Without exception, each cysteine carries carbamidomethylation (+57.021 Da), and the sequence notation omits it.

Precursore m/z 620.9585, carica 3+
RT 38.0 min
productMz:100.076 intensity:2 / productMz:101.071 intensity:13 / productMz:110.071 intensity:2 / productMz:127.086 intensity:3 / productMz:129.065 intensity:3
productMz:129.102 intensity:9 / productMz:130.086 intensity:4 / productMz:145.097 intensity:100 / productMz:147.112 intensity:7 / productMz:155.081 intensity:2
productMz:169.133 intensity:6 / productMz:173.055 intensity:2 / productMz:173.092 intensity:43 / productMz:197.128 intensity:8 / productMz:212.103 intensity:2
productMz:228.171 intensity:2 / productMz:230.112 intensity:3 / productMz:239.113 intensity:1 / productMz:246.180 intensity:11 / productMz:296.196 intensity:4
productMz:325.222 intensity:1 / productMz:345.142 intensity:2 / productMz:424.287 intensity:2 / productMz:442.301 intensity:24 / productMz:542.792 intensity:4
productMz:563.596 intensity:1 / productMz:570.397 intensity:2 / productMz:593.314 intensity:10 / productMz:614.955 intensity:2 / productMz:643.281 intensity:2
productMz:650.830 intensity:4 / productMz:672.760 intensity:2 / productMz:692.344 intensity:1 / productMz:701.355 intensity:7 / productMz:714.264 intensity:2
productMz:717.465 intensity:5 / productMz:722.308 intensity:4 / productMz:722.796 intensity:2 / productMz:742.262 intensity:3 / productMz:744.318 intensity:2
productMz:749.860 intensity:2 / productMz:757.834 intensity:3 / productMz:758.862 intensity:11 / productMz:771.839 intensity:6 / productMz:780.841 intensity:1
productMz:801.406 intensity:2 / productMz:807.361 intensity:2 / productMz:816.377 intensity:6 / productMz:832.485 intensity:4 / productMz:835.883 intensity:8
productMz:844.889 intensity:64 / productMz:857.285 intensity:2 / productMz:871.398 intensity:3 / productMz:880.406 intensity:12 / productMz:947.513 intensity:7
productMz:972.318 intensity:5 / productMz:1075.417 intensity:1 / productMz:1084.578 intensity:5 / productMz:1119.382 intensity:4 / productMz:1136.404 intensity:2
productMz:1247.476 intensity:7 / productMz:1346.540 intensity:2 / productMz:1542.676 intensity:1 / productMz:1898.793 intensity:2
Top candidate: TAGDDTDTHDDFKPVVK
Confidence: firm
Calculated monoisotopic mass: 1859.8537 Da
Precursor error: -0.0 ppm
Intensity explained: 87%
Bond coverage: 15 of 16
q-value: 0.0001
Precursor neutral mass: 1859.854 Da
Residues whose order the peaks leave open: P14-V15
Peak assignments:
a2 145.097
y15^2+ 844.889
b2 173.092
y4 442.301
int. AG-CO 101.071
y16^2+ 880.406
y13^2+ 758.862
y2 246.180
y10^2+ 593.314
y1-H2O 129.102
int. PV 197.128
y15-H2O^2+ 835.883
y1 147.112
y8 947.513
y12^2+ 701.355
y14^2+ 816.377
int. PV-CO 169.133
y9 1084.578
y6 717.465
y11^2+ 650.830
y7 832.485
int. PVV 296.196
y9^2+ 542.792
y1-NH3 130.086
b3 230.112
int. AG 129.065
y16-H2O^2+ 871.398
y4-H2O 424.287
y5 570.397
immonium H 110.071
y13-H2O^2+ 749.860
b4 345.142
y2-H2O 228.171
b2-H2O 155.081
b3-H2O 212.103
int. GD 173.055
precursor-H2O^3+ 614.955
y15^3+ 563.596
int. TH 239.113
y12-H2O^2+ 692.344
int. KPV 325.222

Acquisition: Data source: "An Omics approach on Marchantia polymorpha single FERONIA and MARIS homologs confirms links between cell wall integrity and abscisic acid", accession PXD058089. The sample comes from Marchantia polymorpha. Sample conditions: run type: fraction series; material: thallus with rhizoids; pooled conditions: Tak-1, Tak-2, Mpfer-1, Mpmri-1; extract: strong cation exchange fractionation; fraction: SCX fraction 6. Cleaved with trypsin. Fragmentation by HCD; spectra measured on Q Exactive Plus.